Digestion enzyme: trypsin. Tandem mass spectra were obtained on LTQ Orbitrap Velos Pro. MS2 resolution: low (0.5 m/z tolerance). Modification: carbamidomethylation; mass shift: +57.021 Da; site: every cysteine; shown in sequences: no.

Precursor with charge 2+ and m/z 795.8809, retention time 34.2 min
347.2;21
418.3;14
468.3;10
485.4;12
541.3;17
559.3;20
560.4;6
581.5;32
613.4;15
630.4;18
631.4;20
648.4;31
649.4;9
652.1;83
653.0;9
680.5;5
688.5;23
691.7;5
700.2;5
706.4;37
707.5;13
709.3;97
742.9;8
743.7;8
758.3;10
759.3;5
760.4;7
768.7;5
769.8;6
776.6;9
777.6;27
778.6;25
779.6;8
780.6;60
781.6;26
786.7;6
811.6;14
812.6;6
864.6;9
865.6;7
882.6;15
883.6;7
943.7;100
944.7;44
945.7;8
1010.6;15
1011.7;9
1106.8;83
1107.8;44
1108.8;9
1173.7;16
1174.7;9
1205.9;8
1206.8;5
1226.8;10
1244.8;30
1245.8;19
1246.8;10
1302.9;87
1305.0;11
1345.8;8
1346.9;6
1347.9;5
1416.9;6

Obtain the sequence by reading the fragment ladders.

The uncharged mass of the precursor at m/z 795.8809 (2+) is 1589.747 Da.

In the y series, reading runs from the C-terminus and begins at water plus a proton (19.018):
y? 347.2: +328.2 = residues not identified by this step
y? 418.3: +71.1 = A
y? 581.5: +163.2 = Y
y? 780.6: +199.1 = a gap consistent with A + K/Q
y? 943.7: +163.1 = Y
y? 1106.8: +163.1 = Y
y? 1205.9: +99.1 = V
y? 1302.9: +97.0 = P
From the final y ion to the whole peptide (MH+): 287.9 = a gap consistent with C(+57.02) + K/Q

b ions read from the N-terminal end; the starting point is a proton (1.007):
b? 485.4: +484.4 = residues not identified by this step
b? 648.4: +163.0 = Y
b? 811.6: +163.2 = Y
b? 882.6: +71.0 = A
b? 1010.6: +128.0 = K/Q
b? 1173.7: +163.1 = Y
b? 1244.8: +71.1 = A
b? 1345.8: +101.0 = T
MH+ - H2O - last b ion: 226.9 = a gap consistent with A + R, or K/Q + V, or L/I + N

Sequence with mass gaps: {287.9}PVYYA(K/Q)YAT{226.9}.

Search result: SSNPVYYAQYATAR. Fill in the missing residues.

The gap of 287.9 is SSN, calculated 288.107.
The gap of 226.9 is AR, calculated 227.138.
Total: 1589.747 Da calculated, 1589.747 Da from the precursor.

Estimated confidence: 99%
Peaks accounted for:
- y3, 347.2
- y4, 418.3
- b5-NH3, 468.3
- b5, 485.4
- y5, 581.5
- b6-H2O, 630.4
- b6-NH3, 631.4
- b6, 648.4
- b6 isotope, 649.4
- y11^2+, 652.1
- y6-H2O, 691.7
- y12^2+, 709.3
- y7, 780.6
- y7 isotope, 781.6
- b7, 811.6
- b7 isotope, 812.6
- b8-H2O, 864.6
- b8, 882.6
- b8 isotope, 883.6
- y8, 943.7
- y8 isotope, 944.7
- b9, 1010.6
- b9 isotope, 1011.7
- y9, 1106.8
- y9 isotope, 1107.8
- b10, 1173.7
- b10 isotope, 1174.7
- y10, 1205.9
- y10 isotope, 1206.8
- b11-H2O, 1226.8
- b11, 1244.8
- b11 isotope, 1245.8
- y11, 1302.9
- b12, 1345.8
- b12 isotope, 1346.9